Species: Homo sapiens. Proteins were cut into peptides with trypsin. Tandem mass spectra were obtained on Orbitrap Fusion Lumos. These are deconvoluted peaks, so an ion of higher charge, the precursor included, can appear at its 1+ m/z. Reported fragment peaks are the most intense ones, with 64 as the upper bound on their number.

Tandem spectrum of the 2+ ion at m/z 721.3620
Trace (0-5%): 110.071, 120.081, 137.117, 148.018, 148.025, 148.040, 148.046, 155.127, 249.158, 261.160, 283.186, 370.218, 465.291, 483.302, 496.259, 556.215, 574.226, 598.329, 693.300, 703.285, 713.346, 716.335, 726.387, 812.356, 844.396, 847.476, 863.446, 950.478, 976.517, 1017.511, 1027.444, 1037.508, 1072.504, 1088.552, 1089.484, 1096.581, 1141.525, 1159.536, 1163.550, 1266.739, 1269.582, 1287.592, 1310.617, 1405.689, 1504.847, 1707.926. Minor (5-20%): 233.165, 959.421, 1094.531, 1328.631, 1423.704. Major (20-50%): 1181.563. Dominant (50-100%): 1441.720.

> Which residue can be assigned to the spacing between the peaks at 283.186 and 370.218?
The gap amounts to 87.032; the matching residue is serine (S) at residue mass 87.032.

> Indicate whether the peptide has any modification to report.
Yes, the peptide carries a heavy SILAC label on K13.

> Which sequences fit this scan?
#1 IFSGSSHQDLSQK(+8.01) (very high)

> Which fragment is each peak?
[(110.071, "H immonium"), (120.081, "F immonium"), (137.117, "y1-H2O"), (155.127, "y1"), (233.165, "a2"), (261.160, "b2"), (283.186, "y2"), (370.218, "y3"), (465.291, "y4-H2O"), (483.302, "y4"), (598.329, "y5"), (716.335, "b7"), (726.387, "y6"), (844.396, "b8"), (863.446, "y7"), (950.478, "y8"), (959.421, "b9"), (1037.508, "y9"), (1072.504, "b10"), (1094.531, "y10"), (1141.525, "b11-H2O"), (1159.536, "b11"), (1163.550, "y11-H2O"), (1181.563, "y11"), (1269.582, "b12-H2O"), (1287.592, "b12"), (1310.617, "y12-H2O"), (1328.631, "y12"), (1441.720, "precursor")]

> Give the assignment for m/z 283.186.
Ion: y2. m/z: 283.186. Corresponds to the last 2 residues (QK), charge 1+.